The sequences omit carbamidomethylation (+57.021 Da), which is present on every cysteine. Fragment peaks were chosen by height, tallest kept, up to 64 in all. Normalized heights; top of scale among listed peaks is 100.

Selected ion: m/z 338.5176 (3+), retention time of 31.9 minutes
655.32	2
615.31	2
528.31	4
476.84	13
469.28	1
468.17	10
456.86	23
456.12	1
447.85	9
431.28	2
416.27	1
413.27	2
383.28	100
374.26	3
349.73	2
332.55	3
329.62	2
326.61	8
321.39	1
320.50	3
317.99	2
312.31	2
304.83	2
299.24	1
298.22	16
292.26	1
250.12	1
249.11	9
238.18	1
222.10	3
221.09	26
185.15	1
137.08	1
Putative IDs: {"TFTK[+8.0142]DDIR[+10.0083]": "very high, 99%"}
Modifications: a heavy SILAC label on K4 and a heavy SILAC label on R8; Molecular formula: C31[13C]12H70N6[15N]6O15; Theoretical neutral mass: 1012.5308 Da; Error: +0.1 ppm; Share of listed intensity explained: 74%; Cleavages seen: 4 of 7; Residues the ladder does not order: T3-K4, I7-R8
Labelled peaks:
mz,ion
383.28,y6(2+)
221.09,a2
456.86,y7(2+)
298.22,y2
249.11,b2
447.85,y7-H2O(2+)
528.31,y4
374.26,y6-H2O(2+)
349.73,b6-H2O(2+)

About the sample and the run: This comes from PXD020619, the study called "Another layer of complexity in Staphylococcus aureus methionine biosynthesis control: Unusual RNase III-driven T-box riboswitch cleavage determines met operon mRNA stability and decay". The biological material was derived from Staphylococcus aureus subsp. aureus str. Newman. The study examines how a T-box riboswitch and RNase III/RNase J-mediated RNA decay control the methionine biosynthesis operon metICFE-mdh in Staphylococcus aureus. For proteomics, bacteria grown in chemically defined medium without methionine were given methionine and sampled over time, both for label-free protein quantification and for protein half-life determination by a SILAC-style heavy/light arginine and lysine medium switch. Digestion: trypsin. For these spectra the fragmentation method was CID. MS2 resolution: low (0.5 m/z tolerance).